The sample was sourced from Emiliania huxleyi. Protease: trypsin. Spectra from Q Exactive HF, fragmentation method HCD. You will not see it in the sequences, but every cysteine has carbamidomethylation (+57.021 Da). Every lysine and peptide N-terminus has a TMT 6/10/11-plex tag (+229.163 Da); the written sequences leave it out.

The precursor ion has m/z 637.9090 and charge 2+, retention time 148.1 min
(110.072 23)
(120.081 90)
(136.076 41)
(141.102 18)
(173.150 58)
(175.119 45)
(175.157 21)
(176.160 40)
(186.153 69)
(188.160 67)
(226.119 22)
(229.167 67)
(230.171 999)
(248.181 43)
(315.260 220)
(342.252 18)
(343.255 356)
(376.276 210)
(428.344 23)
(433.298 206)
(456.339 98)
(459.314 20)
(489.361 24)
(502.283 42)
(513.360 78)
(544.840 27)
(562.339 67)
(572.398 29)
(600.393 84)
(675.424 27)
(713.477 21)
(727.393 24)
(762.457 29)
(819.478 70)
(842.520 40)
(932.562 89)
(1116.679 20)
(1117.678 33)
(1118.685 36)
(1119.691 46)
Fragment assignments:
376.276: y1
433.298: y2
562.339: y3
675.424: y4
762.457: y5
819.478: y6
932.562: y7
343.255: b1
456.339: b2
513.360: b3
600.393: b4
713.477: b5
842.520: b6
315.260: a1
428.344: a2
572.398: a4
230.171: intact tag
Best match: LLGSLEGK - 0.99
Mods: only the fixed ones; Calculated monoisotopic mass: 1273.8011 Da; Matched intensity: 75%; Bonds covered: 7 of 7; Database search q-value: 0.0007; Stretches of unproven order: none